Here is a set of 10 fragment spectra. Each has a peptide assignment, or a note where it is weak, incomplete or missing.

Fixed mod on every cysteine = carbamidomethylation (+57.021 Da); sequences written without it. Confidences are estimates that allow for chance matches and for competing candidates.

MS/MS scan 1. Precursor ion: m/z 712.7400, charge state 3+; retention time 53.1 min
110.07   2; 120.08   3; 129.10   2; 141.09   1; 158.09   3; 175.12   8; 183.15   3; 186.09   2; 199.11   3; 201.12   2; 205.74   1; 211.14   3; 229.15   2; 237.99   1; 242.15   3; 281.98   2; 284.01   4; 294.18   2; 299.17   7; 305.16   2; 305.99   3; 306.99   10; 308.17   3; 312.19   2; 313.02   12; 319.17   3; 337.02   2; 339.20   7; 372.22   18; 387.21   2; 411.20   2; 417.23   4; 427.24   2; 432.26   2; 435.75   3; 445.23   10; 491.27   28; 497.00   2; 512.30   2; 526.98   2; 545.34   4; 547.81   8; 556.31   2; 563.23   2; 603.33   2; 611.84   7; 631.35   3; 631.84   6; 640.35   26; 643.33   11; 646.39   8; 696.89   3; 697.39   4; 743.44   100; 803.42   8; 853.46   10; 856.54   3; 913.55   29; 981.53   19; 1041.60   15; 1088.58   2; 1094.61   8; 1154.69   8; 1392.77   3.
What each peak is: {"immonium H": 110.07, "y1-NH3": 158.09, "y1": 175.12, "internal PI-CO": 183.15, "internal QG": 186.09, "internal PT": 199.11, "internal LS": 201.12, "internal PI": 211.14, "internal IQ": 242.15, "internal IQG": 299.17, "b3": 308.17, "y3": 319.17, "internal PIQ": 339.20, "y7^2": 372.22, "a4": 417.23, "b8^2": 427.24, "y4": 432.26, "b4": 445.23, "b9^2": 491.27, "y10-H2O^2": 512.30, "y5": 545.34, "b10^2": 547.81, "b11^2": 611.84, "b12-H2O^2": 631.35, "b12-NH3^2": 631.84, "b12^2": 640.35, "b6": 643.33, "y6": 646.39, "b13^2": 696.89, "b13^2 isotope": 697.39, "y7": 743.44, "b8": 853.46, "y9": 913.55, "b9": 981.53, "y10": 1041.60, "b10": 1094.61, "y11": 1154.69, "b13": 1392.77}
What it could be:
- GIHHPTPIQIQGIPTILSGR picked at isotope +1 - 0.90
Calculated monoisotopic mass: 2134.2011 Da; Observed mass: 2135.198 Da (M+1 peak); Stretches of unproven order: G1-H3, P5-T6, P7-I8, S18-G19

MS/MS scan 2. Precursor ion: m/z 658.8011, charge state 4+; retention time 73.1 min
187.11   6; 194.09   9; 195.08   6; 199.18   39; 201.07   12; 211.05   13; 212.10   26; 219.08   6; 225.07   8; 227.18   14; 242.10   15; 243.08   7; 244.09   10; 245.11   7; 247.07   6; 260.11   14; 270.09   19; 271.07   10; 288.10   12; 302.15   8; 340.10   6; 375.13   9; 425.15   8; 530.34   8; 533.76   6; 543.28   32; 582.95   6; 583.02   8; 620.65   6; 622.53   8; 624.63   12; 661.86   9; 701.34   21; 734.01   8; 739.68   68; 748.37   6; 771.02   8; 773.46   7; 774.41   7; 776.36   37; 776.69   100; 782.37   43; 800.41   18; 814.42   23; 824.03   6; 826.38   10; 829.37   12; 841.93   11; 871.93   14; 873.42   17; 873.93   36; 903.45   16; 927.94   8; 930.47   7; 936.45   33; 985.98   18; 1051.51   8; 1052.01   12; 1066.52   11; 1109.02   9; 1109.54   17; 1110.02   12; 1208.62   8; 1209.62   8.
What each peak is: {"a2": 260.11, "b2-H2O": 270.09, "b2-NH3": 271.07, "b2": 288.10, "internal MQD": 375.13, "y4": 530.34, "y8^2": 533.76, "y12^3": 543.28, "y14^3": 624.63, "y16^3": 701.34, "y17^3": 739.68, "y6": 774.41, "y18^3": 782.37, "y12^2": 814.42, "y13^2": 871.93, "y7": 903.45, "y14-NH3^2": 927.94, "y14^2": 936.45, "y15^2": 985.98, "y16^2": 1051.51, "y16^2 isotope": 1052.01, "y8": 1066.52, "y17^2": 1109.02}
What it could be:
- (ac)-NMQDMVEDYRNKYEDEINKR - 0.99
Calculated monoisotopic mass: 2631.1694 Da; Observed mass: 2631.175 Da; Stretches of unproven order: N1-M2, Y9-K12, D15-E16, I17-R20

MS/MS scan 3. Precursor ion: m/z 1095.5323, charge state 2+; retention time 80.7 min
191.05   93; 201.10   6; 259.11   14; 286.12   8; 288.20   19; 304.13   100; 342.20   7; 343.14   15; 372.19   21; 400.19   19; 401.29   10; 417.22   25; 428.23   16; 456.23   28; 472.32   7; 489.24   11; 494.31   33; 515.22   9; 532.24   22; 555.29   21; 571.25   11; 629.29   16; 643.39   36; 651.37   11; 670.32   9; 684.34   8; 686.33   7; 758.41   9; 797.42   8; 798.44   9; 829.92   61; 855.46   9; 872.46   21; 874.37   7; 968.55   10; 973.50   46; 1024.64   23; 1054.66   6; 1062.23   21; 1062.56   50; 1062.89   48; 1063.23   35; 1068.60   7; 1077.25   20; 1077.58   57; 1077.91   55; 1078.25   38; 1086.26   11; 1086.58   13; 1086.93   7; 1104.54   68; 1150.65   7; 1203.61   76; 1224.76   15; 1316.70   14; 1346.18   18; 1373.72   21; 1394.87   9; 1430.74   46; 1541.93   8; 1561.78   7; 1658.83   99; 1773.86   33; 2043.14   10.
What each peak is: {"b1": 191.05, "b2-H2O": 286.12, "y2": 288.20, "b2": 304.13, "internal LLD": 342.20, "internal PMGG": 343.14, "y3": 401.29, "b3": 417.22, "internal PMGGI": 456.23, "y4": 472.32, "b4": 532.24, "internal PMGGIV": 555.29, "b5": 629.29, "y6": 643.39, "y7": 758.41, "y16^2": 829.92, "y8": 872.46, "y9": 973.50, "y10": 1104.54, "y11": 1203.61, "y12": 1316.70, "y13": 1373.72, "y14": 1430.74, "y15": 1561.78, "y16": 1658.83, "y17": 1773.86}
What it could be:
- (carb)-M(ox)LLDPMGGIVMTNDGNAILR - 0.99
Calculated monoisotopic mass: 2189.0643 Da; Observed mass: 2189.050 Da; Stretches of unproven order: G15-N16, L19-R20

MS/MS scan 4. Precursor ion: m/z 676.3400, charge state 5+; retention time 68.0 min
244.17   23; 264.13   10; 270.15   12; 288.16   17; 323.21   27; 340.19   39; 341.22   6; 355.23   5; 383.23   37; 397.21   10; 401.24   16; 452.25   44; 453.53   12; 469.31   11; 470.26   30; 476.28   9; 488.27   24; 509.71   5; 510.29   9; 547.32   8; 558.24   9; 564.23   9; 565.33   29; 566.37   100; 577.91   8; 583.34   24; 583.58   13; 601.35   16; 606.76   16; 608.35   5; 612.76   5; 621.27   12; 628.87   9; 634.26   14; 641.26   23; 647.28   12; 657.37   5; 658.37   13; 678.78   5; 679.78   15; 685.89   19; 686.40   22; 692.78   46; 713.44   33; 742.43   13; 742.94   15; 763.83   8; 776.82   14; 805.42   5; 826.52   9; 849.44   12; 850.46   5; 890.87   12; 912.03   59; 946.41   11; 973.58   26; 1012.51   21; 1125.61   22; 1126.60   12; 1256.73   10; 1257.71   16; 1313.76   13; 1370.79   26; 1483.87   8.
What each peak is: {"y2": 244.17, "internal PPK": 323.21, "internal PEL": 340.19, "internal LLGG": 341.22, "y3-NH3": 355.23, "y4": 469.31, "internal PELLG": 510.29, "y5": 566.37, "y17^3": 608.35, "y11^2": 628.87, "y13^2": 685.89, "y6": 713.44, "y14^2": 742.43, "y14^2 isotope": 742.94, "y7": 826.52, "y17^2": 912.03, "y8": 973.58, "y11": 1256.73, "y12": 1313.76, "y13": 1370.79, "y14": 1483.87}
What it could be:
- (carb)-SCDKTHTCPPCPAPELLGGPSVFLFPPKPK - 0.90
Calculated monoisotopic mass: 3376.6407 Da; Observed mass: 3376.664 Da; Stretches of unproven order: S1-A13, P14-L16, P20-V22, P27-K28, P29-K30

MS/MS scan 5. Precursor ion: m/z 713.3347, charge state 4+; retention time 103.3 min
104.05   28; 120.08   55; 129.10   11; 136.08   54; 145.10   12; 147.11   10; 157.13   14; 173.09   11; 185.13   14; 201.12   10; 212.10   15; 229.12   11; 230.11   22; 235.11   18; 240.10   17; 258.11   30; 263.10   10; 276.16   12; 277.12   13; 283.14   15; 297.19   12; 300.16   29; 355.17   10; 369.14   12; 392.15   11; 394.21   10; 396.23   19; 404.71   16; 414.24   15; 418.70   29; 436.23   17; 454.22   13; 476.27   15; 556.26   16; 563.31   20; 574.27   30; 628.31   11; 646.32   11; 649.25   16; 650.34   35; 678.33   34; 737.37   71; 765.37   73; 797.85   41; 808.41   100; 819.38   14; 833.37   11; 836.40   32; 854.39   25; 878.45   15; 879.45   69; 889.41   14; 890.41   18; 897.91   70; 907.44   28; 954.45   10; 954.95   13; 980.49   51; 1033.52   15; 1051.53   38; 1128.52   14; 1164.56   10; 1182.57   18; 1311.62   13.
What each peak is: {"immonium M": 104.05, "immonium F": 120.08, "y1-H2O": 129.10, "immonium Y": 136.08, "internal AT-CO": 145.10, "y1": 147.11, "internal AL-CO": 157.13, "internal AT": 173.09, "internal AL": 185.13, "internal SL": 201.12, "internal AAS-H2O": 212.10, "internal LD": 229.12, "internal AAS": 230.11, "internal DF-CO": 235.11, "internal EQ-H2O": 240.10, "internal EQ": 258.11, "internal DF": 263.10, "y2": 276.16, "internal FE": 277.12, "b2-H2O": 283.14, "internal ALD": 300.16, "internal DFE": 392.15, "b3-H2O": 396.23, "y8^2": 404.71, "b3": 414.24, "b6^2": 418.70, "b7^2": 454.22, "y4": 476.27, "b4-H2O": 556.26, "y5": 563.31, "b4": 574.27, "y6": 650.34, "y7": 737.37, "y8": 808.41, "b6-NH3": 819.38, "b6": 836.40, "y9": 879.45, "b7-NH3": 890.41, "b7": 907.44, "y10": 980.49, "y11-H2O": 1033.52, "y11": 1051.53, "y12-H2O": 1164.56, "y12": 1182.57, "y13": 1311.62}
What it could be:
- (carb)-EKLCYVALDFEQEMATAASSSSLEK - 0.98
Calculated monoisotopic mass: 2849.3099 Da; Observed mass: 2849.310 Da; Stretches of unproven order: E1-L3, Y5-V6, L8-Q12, S22-L23

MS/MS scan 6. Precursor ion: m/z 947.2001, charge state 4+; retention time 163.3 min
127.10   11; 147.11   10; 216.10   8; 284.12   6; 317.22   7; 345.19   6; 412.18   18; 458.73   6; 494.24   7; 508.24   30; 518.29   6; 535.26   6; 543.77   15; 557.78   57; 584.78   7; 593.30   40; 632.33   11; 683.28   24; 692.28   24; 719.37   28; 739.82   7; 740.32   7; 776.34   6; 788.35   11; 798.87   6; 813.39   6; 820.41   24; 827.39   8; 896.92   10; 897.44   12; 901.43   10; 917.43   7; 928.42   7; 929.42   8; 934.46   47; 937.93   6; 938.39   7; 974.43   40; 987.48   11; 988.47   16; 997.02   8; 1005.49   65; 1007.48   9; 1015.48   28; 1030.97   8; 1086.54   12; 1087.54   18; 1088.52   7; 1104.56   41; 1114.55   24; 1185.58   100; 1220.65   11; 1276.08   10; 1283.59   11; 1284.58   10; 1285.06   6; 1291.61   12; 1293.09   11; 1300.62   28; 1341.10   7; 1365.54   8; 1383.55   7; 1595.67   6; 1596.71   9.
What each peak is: {"y1": 147.11, "internal TN": 216.10, "internal PGE": 284.12, "y3": 317.22, "b3": 345.19, "internal PGEQ": 412.18, "y9-H2O^2": 458.73, "y10-H2O^2": 494.24, "b10^2": 508.24, "y5": 518.29, "y11-H2O^2": 543.77, "b11^2": 557.78, "b12-NH3^2": 584.78, "b12^2": 593.30, "y6": 632.33, "y7": 719.37, "b8": 788.35, "y8": 820.41, "b17^2": 827.39, "b9": 901.43, "y9-NH3": 917.43, "y9": 934.46, "y10-H2O": 987.48, "y10-NH3": 988.47, "y10": 1005.49, "b10": 1015.48, "y11-NH3": 1087.54, "y11": 1104.56, "b11": 1114.55, "b12": 1185.58, "b25^2": 1284.58}
What it could be:
- STRPGSSDINVAPGEQGPDQEETNTLVANTSNSNGLK picked at isotope +1 - 0.45
- STRPGSSDINVAPGEQGPDQEETN(deam)TLVANTSNSNGLK - 0.30
- STRPGSSDINVAPGEQGPDQ(deam)EETNTLVANTSNSNGLK - 0.10
Observed mass: 3784.771 Da (M+1 peak)

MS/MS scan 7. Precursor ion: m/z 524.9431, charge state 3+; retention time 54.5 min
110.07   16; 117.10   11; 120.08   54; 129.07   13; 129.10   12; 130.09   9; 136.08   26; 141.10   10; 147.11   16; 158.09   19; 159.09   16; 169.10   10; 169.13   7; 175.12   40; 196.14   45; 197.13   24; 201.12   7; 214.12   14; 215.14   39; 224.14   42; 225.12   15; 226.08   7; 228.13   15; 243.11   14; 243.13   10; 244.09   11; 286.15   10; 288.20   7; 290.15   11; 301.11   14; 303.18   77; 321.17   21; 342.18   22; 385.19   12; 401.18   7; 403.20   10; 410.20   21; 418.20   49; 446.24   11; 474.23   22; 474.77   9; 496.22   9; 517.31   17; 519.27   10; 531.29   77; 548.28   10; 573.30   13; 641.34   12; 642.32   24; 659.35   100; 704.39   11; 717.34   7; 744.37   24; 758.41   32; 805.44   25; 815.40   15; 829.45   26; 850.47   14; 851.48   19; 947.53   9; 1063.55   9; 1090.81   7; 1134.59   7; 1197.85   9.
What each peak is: {"immonium F": 120.08, "internal GA": 129.07, "internal PA-CO": 141.10, "y1-NH3": 158.09, "internal PA": 169.10, "y1": 175.12, "b2": 214.12, "internal VQ": 228.13, "internal NQ": 243.11, "internal N(deam)GA": 244.09, "y3-NH3": 286.15, "y3": 303.18, "b3": 342.18, "y4-NH3": 401.18, "internal PASF": 403.20, "y4": 418.20, "internal FAVQ": 446.24, "internal PASFA": 474.23, "y5": 531.29, "internal PASFAV": 573.30, "y6-NH3": 642.32, "y6": 659.35, "b7": 744.37, "y7": 758.41, "b8": 815.40, "y8": 829.45, "y10": 1063.55, "y11": 1134.59}
What it could be:
- VNQPASFAVQLN(deam)GAR - 0.99
Calculated monoisotopic mass: 1571.8056 Da; Observed mass: 1571.807 Da; Stretches of unproven order: V1-N2, S6-F7, G13-A14

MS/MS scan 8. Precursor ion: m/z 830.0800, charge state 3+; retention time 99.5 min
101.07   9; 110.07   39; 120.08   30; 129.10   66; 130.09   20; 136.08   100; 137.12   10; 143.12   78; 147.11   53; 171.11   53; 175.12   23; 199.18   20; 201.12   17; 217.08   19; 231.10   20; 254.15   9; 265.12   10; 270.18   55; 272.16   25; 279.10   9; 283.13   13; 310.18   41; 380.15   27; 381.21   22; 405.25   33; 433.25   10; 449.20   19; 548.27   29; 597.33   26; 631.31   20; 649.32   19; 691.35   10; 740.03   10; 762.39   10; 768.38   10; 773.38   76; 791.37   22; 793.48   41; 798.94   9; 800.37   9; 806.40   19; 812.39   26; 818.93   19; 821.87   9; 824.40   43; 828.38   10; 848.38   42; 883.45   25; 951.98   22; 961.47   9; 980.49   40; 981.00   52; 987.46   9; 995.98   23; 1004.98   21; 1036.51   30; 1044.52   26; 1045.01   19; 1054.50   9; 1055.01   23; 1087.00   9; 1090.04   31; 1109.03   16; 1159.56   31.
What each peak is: {"immonium Q": 101.07, "immonium H": 110.07, "y1-H2O": 129.10, "y1-NH3": 130.09, "immonium Y": 136.08, "a2": 143.12, "y1": 147.11, "b2": 171.11, "internal VT": 201.12, "internal TE": 231.10, "b3-H2O": 254.15, "b3": 272.16, "y2": 310.18, "y3": 381.21, "y10^2": 597.33, "y13^2": 762.39, "y20^3": 773.38, "y7": 793.48, "y21^3": 806.40, "y14^2": 818.93, "p-NH3^3": 824.40, "b15^2": 848.38, "y15^2": 883.45, "y16^2": 951.98, "b17^2": 961.47, "y17^2": 980.49, "y17^2 isotope": 981.00, "b18-H2O^2": 995.98, "b18^2": 1004.98, "y18^2": 1044.52, "b20^2": 1090.04, "y20^2": 1159.56}
What it could be:
- AVTEQGHELSNEERN(deam)LLSVAYK - 0.95
- AVTEQGHELSN(deam)EERNLLSVAYK - 0.05
Localization is not certain.
Calculated monoisotopic mass: 2487.2241 Da; Observed mass: 2487.218 Da; Stretches of unproven order: S10-E12, E13-N15

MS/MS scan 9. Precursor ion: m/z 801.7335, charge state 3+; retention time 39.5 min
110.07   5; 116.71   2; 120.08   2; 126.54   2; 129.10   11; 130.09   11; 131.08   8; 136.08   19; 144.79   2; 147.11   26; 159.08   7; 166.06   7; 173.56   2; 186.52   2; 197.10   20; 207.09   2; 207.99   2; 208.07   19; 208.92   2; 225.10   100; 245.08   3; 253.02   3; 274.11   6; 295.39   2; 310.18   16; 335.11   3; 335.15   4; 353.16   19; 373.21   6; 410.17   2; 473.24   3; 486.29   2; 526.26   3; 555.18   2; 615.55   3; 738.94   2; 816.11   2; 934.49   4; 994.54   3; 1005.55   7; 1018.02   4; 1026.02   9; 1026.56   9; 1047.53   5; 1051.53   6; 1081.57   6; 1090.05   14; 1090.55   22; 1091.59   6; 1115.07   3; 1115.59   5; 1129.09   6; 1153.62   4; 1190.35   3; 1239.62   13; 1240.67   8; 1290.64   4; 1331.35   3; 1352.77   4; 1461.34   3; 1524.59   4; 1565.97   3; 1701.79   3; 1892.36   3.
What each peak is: {"immonium H": 110.07, "immonium F": 120.08, "y1-H2O": 129.10, "y1-NH3": 130.09, "immonium Y": 136.08, "y1": 147.11, "a2": 197.10, "b2-H2O": 207.09, "b2": 225.10, "y2": 310.18, "b3-H2O": 335.15, "b3": 353.16, "y3": 473.24, "y17^2": 1026.02, "y18^2": 1090.05, "y18^2 isotope": 1090.55, "y10": 1239.62}
What it could be:
- SHQGLDRQELSFAARSFYYK - 0.90
Calculated monoisotopic mass: 2402.1767 Da; Observed mass: 2402.179 Da; Stretches of unproven order: S1-H2, G4-L10, S11-F17

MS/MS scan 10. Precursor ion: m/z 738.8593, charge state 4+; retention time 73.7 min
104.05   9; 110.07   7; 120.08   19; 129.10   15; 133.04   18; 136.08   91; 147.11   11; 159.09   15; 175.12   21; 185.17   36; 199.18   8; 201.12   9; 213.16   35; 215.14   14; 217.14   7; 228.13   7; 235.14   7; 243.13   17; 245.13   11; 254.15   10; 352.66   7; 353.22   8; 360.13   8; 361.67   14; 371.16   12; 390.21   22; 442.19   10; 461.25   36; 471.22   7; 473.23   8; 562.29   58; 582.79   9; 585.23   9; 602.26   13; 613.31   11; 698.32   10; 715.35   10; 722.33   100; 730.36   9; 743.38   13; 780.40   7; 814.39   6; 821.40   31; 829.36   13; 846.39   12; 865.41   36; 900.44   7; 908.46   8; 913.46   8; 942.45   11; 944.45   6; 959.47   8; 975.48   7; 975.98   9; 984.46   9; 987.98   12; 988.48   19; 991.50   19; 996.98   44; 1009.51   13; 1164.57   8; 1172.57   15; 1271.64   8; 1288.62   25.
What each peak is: {"immonium M": 104.05, "immonium C(cam)": 133.04, "immonium Y": 136.08, "y1": 175.12, "a2": 215.14, "internal ML-CO": 217.14, "b2": 243.13, "internal ML": 245.13, "y6-H2O^2": 352.66, "internal NNM": 360.13, "y6^2": 361.67, "y3": 390.21, "y4": 461.25, "b4": 471.22, "y5": 562.29, "b5-NH3": 585.23, "b5": 602.26, "b6-NH3": 698.32, "b6": 715.35, "y6": 722.33, "y7": 821.40, "b7-NH3": 829.36, "b7": 846.39, "b8-NH3": 942.45, "b8": 959.47, "b18-H2O^2": 975.48, "b18-NH3^2": 975.98, "y8": 984.46, "y18-H2O^2": 987.98, "y18-H2O^2 isotope": 988.48, "y18^2": 996.98}
What it could be:
- LENNMLMLPSVRPQDAGTYVCTATNR picked at isotope +1 - 0.90
Calculated monoisotopic mass: 2950.4099 Da; Observed mass: 2951.408 Da (M+1 peak); Stretches of unproven order: L1-E2, P9-T18, T24-N25

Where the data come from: The origin of the sample is Homo sapiens. The proteins had been digested by trypsin. These are HCD spectra.